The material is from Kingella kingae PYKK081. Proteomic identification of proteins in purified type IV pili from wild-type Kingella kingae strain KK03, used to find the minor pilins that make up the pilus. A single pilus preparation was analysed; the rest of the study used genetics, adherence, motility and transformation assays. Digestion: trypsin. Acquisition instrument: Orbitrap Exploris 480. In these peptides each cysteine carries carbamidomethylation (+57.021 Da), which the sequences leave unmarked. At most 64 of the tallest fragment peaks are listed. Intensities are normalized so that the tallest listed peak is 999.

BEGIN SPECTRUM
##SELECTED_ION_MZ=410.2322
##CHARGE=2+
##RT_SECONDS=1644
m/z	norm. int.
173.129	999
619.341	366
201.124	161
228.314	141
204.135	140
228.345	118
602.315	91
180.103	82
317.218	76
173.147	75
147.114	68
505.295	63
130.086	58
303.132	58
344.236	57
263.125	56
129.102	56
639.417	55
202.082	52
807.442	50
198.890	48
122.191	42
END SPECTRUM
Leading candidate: SLNSTIGK
Confidence: confident, 99%
Other contenders: nothing close
PTMs: none
Share of listed intensity explained: 75%
Cleavages seen: 5 of 7
Protein: TraB family (NCTC10529_00785, A0AAX2J2S2)
Species: Kingella kingae
Measured neutral mass: 818.450 Da
Interpreted peaks: 129.102 [y1-H2O], 130.086 [y1-NH3], 147.114 [y1], 173.129 [a2], 201.124 [b2], 202.082 [NS internal], 204.135 [y2], 303.132 [NST internal], 317.218 [y3], 505.295 [y5], 602.315 [y6-NH3], 619.341 [y6]